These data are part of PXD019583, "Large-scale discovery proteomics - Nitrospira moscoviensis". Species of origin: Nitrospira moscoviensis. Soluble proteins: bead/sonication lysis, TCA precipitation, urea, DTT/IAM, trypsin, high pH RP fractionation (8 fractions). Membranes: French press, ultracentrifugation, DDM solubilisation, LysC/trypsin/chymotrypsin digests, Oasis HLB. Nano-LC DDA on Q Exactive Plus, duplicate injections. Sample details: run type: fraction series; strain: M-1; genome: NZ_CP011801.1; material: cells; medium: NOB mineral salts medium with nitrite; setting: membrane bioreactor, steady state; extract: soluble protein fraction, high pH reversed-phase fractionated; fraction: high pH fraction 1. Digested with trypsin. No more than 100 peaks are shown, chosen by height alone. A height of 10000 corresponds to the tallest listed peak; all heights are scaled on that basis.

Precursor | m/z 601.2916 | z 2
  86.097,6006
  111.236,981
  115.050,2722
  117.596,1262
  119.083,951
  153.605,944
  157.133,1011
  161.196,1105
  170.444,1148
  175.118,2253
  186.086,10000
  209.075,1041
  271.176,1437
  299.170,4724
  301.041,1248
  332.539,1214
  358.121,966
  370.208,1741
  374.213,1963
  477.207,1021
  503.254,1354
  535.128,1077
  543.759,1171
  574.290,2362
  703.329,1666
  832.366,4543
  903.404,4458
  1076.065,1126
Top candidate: (+43.01)-AALAEEAEAQR, 0.90
Formula: C48H80N16O20
Monoisotopic mass: 1200.5735 Da
Intensity explained: 74%
Protein's organism: Nitrospira moscoviensis
Stretches of unproven order: A9-Q10
Interpreted peaks:
mz,ion
175.118,y1
374.213,y3
503.254,y4
574.290,y5
703.329,y6
832.366,y7
903.404,y8
115.050,b1
186.086,b2
299.170,b3
370.208,b4
271.176,a3
86.097,imm L/I